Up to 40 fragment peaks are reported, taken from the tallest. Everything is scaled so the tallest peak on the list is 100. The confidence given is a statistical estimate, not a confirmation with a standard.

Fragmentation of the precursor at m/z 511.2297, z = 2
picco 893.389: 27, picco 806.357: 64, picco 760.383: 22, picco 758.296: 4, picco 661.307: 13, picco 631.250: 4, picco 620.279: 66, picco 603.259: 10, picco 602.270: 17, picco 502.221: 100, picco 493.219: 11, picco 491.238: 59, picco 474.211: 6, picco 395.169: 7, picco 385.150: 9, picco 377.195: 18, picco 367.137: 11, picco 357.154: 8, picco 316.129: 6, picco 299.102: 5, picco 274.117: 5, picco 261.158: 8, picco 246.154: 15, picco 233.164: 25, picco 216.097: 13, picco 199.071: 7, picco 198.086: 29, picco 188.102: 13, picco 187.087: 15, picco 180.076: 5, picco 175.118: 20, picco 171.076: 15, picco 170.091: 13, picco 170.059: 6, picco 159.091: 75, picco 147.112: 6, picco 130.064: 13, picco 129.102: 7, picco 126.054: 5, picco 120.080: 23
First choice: QSWENMAR
Reliability: 99%
Modified residues: none | Chemical formula: C42H64N14O14S | Calculated mass: 1020.4447 Da | Precursor mass error: +0.1 ppm | Bond coverage: 7 of 7 | Protein: Tyramine beta-hydroxylase (tbh-1, Q9XTQ6) | Organism: Caenorhabditis elegans | Precursor neutral mass: 1020.445 Da
Peak identities:
m/z 502.221: precursor-H2O++
m/z 159.091: imm(W)
m/z 620.279: y5+
m/z 806.357: y6+
m/z 491.238: y4+
m/z 198.086: b2-H2O+
m/z 893.389: y7+
m/z 175.118: y1+
m/z 377.195: y3+
m/z 602.270: y5-H2O+
m/z 246.154: y2+
m/z 188.102: a2+
m/z 216.097: b2+
m/z 603.259: y5-NH3+
m/z 385.150: b3-NH3+
m/z 199.071: b2-NH3+
m/z 395.169: y6-NH3++
m/z 316.129: internal WE
m/z 474.211: y4-NH3+
m/z 274.117: internal SW
m/z 758.296: b6-H2O+

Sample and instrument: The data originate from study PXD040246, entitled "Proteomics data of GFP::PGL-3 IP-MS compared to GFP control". The biological source of the sample is Caenorhabditis elegans. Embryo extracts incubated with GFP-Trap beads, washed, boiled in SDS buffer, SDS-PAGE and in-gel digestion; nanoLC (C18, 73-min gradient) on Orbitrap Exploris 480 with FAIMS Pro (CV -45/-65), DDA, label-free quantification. Protein cleavage by trypsin. The peptide ions were fragmented by HCD; the mass spectrometer was Orbitrap Exploris 480.